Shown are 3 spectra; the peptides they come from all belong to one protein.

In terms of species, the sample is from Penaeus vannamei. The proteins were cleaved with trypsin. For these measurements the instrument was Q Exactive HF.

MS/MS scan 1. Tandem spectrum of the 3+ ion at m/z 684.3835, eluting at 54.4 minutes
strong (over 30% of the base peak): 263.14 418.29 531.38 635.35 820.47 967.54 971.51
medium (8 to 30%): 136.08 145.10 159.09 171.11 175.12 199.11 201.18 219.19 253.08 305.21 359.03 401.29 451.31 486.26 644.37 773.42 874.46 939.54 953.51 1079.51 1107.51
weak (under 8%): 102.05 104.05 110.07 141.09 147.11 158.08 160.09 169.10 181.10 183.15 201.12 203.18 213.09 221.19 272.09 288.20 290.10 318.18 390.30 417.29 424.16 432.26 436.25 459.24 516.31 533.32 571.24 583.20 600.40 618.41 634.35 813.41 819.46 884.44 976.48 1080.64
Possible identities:
* (+304.21)-IISSDFLPTEQDILR (prob. 0.99)
Matched peaks: 971.51 = y8, 820.47 = b5, 418.29 = b1, 967.54 = b6, 531.38 = b2, 874.46 = y7, 175.12 = y1, 486.26 = y8^2, 401.29 = y3, 773.42 = y6, 644.37 = y5, 171.11 = int(PT-28), 939.54 = a6, 953.51 = y8-18, 199.11 = int(PT), 516.31 = y4, 618.41 = b3, 181.10 = int(PT-18), 571.24 = int(PTEQD), 288.20 = y2, 390.30 = a1, 290.10 = int(SSD), 272.09 = int(SSD-18), 102.05 = E immonium, 201.12 = int(IS), 600.40 = b3-18

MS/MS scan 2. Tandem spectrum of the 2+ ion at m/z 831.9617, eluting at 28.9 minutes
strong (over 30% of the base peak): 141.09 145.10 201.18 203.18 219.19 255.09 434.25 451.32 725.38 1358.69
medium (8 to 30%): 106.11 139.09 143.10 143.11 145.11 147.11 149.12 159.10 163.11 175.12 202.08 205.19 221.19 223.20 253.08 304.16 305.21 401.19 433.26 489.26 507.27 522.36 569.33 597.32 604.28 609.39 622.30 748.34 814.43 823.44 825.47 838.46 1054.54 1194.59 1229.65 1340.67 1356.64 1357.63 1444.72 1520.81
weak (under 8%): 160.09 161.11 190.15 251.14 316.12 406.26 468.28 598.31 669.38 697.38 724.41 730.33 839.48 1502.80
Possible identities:
* (+304.21)-EYQLTDSAK(+304.21) (prob. 0.99)
Matched peaks: 434.25 = b1, 451.32 = y1, 725.38 = b3, 597.32 = b2, 609.39 = y3, 838.46 = b4, 1054.54 = b6, 825.47 = y5, 569.33 = a2, 1194.59 = b8-18, 522.36 = y2, 1229.65 = y8, 823.44 = p-17^2, 724.41 = y4, 697.38 = a3, 406.26 = a1

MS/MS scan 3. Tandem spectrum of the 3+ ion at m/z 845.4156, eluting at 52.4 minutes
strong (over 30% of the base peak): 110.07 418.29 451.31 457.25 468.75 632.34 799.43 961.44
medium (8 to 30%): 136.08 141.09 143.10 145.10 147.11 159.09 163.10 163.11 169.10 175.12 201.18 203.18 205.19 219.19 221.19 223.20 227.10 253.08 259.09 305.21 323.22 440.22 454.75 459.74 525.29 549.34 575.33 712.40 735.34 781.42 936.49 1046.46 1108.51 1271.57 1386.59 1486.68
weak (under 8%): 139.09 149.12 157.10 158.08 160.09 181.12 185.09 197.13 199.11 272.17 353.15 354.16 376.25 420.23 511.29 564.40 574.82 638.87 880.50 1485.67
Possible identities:
* (+304.21)-IMYSHLVDYFPEYDGPQR (prob. 0.99)
Matched peaks: 110.07 = H immonium, 457.25 = y4, 468.75 = b5^2, 418.29 = b1, 961.44 = y8, 632.34 = b8^2, 799.43 = b4, 136.08 = Y immonium, 175.12 = y1, 459.74 = b5-18^2, 525.29 = b6^2, 781.42 = b4-18, 712.40 = b3, 549.34 = b2, 735.34 = y6, 227.10 = int(PE), 1108.51 = y9, 1386.59 = y11, 1271.57 = y10, 936.49 = b5, 1486.68 = y12 M+1, 440.22 = y4-17, 575.33 = b7^2 M+1, 1485.67 = y12, 199.11 = int(PE-28), 574.82 = b7^2

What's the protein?
Guanine nucleotide-binding protein subunit alpha (C7M84_011529, Q6ITD0).

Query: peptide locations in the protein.
EYQLTDSAK (144-152), IISSDFLPTEQDILR (161-175), IMYSHLVDYFPEYDGPQR (277-294).

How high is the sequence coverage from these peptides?
Of the 353 residues in the protein, the peptides cover 42, or 12%.